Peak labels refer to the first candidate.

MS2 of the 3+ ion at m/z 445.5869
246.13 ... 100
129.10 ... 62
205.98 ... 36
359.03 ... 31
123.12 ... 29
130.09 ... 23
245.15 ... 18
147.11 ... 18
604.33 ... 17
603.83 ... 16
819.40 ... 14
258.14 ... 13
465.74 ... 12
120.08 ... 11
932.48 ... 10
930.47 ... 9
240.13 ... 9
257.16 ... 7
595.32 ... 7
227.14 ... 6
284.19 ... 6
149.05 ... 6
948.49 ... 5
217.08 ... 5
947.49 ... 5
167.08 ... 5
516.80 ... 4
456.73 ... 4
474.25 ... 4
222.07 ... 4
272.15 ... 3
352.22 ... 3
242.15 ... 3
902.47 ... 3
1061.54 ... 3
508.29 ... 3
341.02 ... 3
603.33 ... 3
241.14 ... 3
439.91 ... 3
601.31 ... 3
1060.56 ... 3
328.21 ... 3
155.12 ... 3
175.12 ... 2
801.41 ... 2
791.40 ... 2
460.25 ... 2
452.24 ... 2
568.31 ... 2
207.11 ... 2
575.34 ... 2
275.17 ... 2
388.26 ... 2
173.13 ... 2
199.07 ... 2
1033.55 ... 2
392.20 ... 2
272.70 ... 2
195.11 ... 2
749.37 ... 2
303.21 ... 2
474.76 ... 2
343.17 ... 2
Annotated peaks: {"120.08": "F immonium", "129.10": "y1-18", "130.09": "y1-17", "147.11": "y1", "257.16": "y2-18", "258.14": "y2-17", "275.17": "y2", "388.26": "y3", "439.91": "p-17^3", "465.74": "b8-17^2", "474.25": "b8^2", "568.31": "y9^2", "595.32": "y10-17^2", "601.31": "b5-17", "603.83": "y10^2", "604.33": "y5", "930.47": "b8-17", "947.49": "b8", "948.49": "b8 M+1"}
Ranking:
1. KADRFISELQK (confidence 99%)
Theoretical neutral mass: 1333.7354 Da
Precursor error: +2.6 ppm
Matched intensity: 38%
Bonds covered: 6 of 10
From protein: DNA-directed RNA polymerase subunit Rpo3 (rpo3, Q8U0E4)
Precursor neutral mass: 1333.739 Da

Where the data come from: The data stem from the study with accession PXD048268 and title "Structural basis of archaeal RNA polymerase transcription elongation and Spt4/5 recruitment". Species of origin: Pyrococcus furiosus. Structure-function study of archaeal RNA polymerase and Spt4/5 in Pyrococcus furiosus. Affinity purification-mass spectrometry compared His-tagged RNA polymerase (rpoD-tagged strain) pulldowns with a His-tag-only control strain to identify interacting proteins, four replicates each. His-tag pulldown on MagneHis beads from lysed cells, acetone precipitation, SDS-PAGE with 23 gel slices, in-gel trypsin digestion, C18 nanoLC, Q Exactive HF DDA Top30; Mascot-merged results per lane. Sample details: material: His-tag affinity eluate from cell lysate; genotype: His-tagged rpoD (RNA polymerase subunit D); treatment: pulldown bait: His-tagged RNA polymerase; time: 12 hours growth; medium: half-strength SME with yeast extract, peptone, pyruvate; setting: 95 °C, anaerobic. Digestion enzyme: trypsin. The peptides were measured on Q Exactive HF.